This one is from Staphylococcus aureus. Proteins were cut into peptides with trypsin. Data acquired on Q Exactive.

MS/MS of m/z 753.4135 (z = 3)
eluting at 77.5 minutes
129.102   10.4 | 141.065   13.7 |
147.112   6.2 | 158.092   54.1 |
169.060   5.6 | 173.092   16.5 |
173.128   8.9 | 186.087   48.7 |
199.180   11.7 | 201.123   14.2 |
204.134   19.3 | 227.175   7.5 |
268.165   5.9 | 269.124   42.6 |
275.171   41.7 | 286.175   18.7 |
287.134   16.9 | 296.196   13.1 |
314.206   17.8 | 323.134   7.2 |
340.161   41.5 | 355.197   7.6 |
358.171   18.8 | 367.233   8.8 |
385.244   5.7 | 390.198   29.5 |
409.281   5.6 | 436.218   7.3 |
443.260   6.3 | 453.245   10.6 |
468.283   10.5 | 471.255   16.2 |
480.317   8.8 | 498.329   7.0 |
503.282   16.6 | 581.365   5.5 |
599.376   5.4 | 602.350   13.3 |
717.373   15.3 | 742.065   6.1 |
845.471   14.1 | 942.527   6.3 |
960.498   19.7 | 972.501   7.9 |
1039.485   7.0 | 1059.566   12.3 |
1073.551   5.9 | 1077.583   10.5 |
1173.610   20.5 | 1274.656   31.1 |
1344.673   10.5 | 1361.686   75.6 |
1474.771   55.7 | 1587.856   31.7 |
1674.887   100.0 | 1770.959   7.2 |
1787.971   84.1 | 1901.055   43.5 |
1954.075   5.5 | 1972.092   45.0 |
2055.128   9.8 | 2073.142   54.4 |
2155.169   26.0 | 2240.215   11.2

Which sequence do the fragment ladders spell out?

The precursor ion (m/z 753.4135, charge 3+) has a neutral mass of 2257.219 Da.

y series, C-terminal residue first, counted from water plus a proton (19.018):
y1 147.112: +128.094 = K
y2 204.134: +57.022 = G
y3 275.171: +71.037 = A
y4 390.198: +115.027 = D
y5 503.282: +113.084 = L/I
y6 602.350: +99.068 = V
y7 717.373: +115.023 = D
y8 845.471: +128.098 = K
y9 960.498: +115.027 = D
y10 1059.566: +99.068 = V
y11 1173.610: +114.044 = N
y12 1274.656: +101.046 = T
y13 1361.686: +87.030 = S
y14 1474.771: +113.085 = L/I
y15 1587.856: +113.085 = L/I
y16 1674.887: +87.031 = S
y17 1787.971: +113.084 = L/I
y18 1901.055: +113.084 = L/I
y19 1972.092: +71.037 = A
y20 2073.142: +101.050 = T
Taking the last y ion from MH+ leaves 185.08 = a gap consistent with A + N, or G + Q

b ions: N-terminus first, starting mass one proton (1.007):
b2 186.087: +185.080 = a gap consistent with A + N, or G + Q
b3 287.134: +101.047 = T
b4 358.171: +71.037 = A
b5 471.255: +113.084 = L/I

The steps fix (185.080 Da)TALLSLLSTNVDKDVLDAGK, where a mass stands for residues that they leave open. Mass does not tell L from I, so L stands for either.

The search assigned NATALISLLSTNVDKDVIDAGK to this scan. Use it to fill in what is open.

NA accounts for the 185.080 gap (calc. 185.080).
Its calculated mass is 2257.217 Da, and the precursor gives 2257.219.

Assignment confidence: very high
Peak identities: 147.112: y1, 204.134: y2, 275.171: y3, 390.198: y4, 503.282: y5, 602.350: y6, 717.373: y7, 845.471: y8, 960.498: y9, 1059.566: y10, 1173.610: y11, 1274.656: y12, 1361.686: y13, 1474.771: y14, 1587.856: y15, 1674.887: y16, 1787.971: y17, 1901.055: y18, 1972.092: y19, 2073.142: y20, 186.087: b2, 287.134: b3, 358.171: b4, 471.255: b5, 129.102: y1-H2O, 1344.673: y13-NH3, 1770.959: y17-NH3, 1954.075: y19-H2O, 169.060: b2-NH3, 269.124: b3-H2O, 340.161: b4-H2O, 453.245: b5-H2O, 158.092: a2, 443.260: a5, 173.092: AT internal, 173.128: IS-CO internal, 199.180: LI-CO internal, 201.123: IS internal, 227.175: LI internal, 268.165: TAL-H2O internal, 286.175: TAL internal, 296.196: LIS-H2O internal, 314.206: LIS internal, 385.244: ALIS internal